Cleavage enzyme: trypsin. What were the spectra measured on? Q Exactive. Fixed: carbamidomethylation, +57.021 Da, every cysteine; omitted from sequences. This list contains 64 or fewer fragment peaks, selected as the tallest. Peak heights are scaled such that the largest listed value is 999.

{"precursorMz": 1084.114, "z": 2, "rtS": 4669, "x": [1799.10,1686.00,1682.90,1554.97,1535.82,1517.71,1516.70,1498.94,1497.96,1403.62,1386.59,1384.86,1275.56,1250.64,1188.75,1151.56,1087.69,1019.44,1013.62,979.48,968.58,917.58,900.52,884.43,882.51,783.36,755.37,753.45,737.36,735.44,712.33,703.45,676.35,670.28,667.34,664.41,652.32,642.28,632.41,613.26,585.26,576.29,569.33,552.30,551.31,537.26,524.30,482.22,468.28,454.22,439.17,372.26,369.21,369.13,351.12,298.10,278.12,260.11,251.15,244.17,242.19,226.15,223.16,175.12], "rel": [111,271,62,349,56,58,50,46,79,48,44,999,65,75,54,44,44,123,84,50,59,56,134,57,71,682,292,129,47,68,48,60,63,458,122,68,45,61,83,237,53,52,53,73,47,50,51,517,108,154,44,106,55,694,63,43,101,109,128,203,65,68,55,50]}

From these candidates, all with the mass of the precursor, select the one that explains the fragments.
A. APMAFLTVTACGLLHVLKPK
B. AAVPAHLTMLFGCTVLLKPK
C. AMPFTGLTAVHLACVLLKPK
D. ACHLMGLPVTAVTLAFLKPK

D (ACHLMGLPVTAVTLAFLKPK). The b and y ion matches total 3 for A, 3 for B, 3 for C and 25 for D.

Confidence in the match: high, 99%
Ions assigned: 244.17 = y2, 372.26 = y3, 632.41 = y5, 703.45 = y6, 917.58 = y8, 1087.69 = y10, 1188.75 = y11, 1384.86 = y13, 1497.96 = y14, 1554.97 = y15, 1686.00 = y16, 1799.10 = y17, 968.58 = y18++, 369.13 = b3, 482.22 = b4, 613.26 = b5, 670.28 = b6, 783.36 = b7, 979.48 = b9, 1151.56 = b11, 576.29 = b11++, 1250.64 = b12, 676.35 = b13++, 1535.82 = b15, 1682.90 = b16, 226.15 = y2-H2O, 351.12 = b3-H2O, 667.34 = b13-H2O++, 454.22 = a4, 585.26 = a5, 642.28 = a6, 755.37 = a7, 223.16 = internal HL-CO, 242.19 = internal LK, 251.15 = internal HL, 298.10 = internal CH, 468.28 = internal PVTAV, 569.33 = internal PVTAVT